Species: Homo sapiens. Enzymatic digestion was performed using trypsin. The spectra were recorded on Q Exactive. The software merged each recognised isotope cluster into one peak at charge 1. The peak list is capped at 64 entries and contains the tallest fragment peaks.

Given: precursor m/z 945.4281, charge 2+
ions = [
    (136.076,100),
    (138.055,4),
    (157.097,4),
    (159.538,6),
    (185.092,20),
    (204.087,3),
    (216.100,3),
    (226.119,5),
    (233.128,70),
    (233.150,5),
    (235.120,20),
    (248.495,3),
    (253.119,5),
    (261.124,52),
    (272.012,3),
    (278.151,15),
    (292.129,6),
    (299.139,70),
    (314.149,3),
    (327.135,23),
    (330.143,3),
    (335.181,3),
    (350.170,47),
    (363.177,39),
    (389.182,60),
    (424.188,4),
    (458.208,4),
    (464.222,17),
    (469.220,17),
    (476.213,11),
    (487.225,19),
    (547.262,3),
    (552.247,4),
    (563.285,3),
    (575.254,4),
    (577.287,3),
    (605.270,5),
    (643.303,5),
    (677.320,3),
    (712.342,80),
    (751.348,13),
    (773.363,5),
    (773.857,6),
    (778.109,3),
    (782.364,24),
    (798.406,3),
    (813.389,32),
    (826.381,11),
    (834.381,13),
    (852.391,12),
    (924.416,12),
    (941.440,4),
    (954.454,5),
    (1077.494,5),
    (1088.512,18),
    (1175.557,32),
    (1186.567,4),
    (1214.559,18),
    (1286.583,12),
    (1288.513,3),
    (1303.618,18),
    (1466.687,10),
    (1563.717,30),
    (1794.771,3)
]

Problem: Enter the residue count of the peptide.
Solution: 15 residues long.

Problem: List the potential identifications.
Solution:
#1 YYPYQSFQTPQHPSF (prob. 99%)

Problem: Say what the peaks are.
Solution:
- immonium Y, 136.076
- int PS-CO, 157.097
- int PS, 185.092
- int PQ, 226.119
- int YP-CO, 233.128
- int HP, 235.120
- y2+, 253.119
- int YP, 261.124
- int YQ, 292.129
- a2+, 299.139
- b2+, 327.135
- y3+, 350.170
- int PQH, 363.177
- int PYQ, 389.182
- b3+, 424.188
- int TPQH, 464.222
- y4-H2O+, 469.220
- int PYQS, 476.213
- y4+, 487.225
- int PQHPS, 547.262
- int YPYQ, 552.247
- y11-H2O++, 643.303
- y6+, 712.342
- y13-H2O++, 773.363
- y13-NH3++, 773.857
- y13++, 782.364
- y7+, 813.389
- y8-NH3+, 924.416
- y8+, 941.440
- y9+, 1088.512
- y10+, 1175.557
- y11-NH3+, 1286.583
- y11+, 1303.618
- y12+, 1466.687
- y13+, 1563.717

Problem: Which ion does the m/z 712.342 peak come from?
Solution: m/z 712.342 is due to y6+, that is, the last 6 residues (PQHPSF), charge 1+.